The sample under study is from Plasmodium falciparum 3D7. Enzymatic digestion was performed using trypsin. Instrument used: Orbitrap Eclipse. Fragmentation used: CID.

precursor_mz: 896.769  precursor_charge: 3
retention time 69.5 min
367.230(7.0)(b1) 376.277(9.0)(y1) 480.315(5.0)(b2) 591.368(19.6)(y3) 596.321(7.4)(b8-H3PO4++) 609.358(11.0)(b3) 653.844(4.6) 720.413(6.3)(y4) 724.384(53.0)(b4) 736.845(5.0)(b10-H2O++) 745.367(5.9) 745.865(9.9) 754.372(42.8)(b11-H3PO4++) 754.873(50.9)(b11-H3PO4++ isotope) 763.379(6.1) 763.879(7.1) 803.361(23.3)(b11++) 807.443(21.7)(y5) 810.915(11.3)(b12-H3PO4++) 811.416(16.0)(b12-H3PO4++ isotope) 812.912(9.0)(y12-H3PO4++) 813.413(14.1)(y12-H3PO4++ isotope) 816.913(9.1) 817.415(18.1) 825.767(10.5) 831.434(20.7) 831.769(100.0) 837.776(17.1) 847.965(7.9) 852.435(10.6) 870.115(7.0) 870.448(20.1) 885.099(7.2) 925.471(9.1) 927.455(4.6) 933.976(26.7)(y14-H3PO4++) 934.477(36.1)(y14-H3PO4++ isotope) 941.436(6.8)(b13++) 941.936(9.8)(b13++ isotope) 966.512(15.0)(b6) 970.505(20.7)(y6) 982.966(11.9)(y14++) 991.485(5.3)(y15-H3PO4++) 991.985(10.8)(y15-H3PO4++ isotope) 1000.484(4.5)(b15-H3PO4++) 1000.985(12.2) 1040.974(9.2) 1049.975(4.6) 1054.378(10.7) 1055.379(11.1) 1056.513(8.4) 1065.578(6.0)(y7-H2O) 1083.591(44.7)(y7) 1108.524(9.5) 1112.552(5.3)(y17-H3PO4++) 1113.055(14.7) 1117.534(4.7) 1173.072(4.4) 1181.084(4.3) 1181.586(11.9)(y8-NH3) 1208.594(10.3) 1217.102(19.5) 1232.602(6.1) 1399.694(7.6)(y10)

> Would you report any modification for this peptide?
Yes, report a TMT 6/10/11-plex tag on the N-terminus, phosphorylation on S8 and a TMT 6/10/11-plex tag on K18.

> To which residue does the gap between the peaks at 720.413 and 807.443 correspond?
The distance between the peaks is 87.030, which fits the residue mass of serine (S), 87.032.

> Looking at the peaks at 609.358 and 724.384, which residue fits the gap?
The gap comes to 115.026. The residue that fits is aspartate (D), residue mass 115.027.

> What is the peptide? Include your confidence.
(tmt)-HLEDLERS(ph)NSDIYSESQK(tmt) [good]

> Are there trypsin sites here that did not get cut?
Yes, 1; the enzyme did not cut after R7.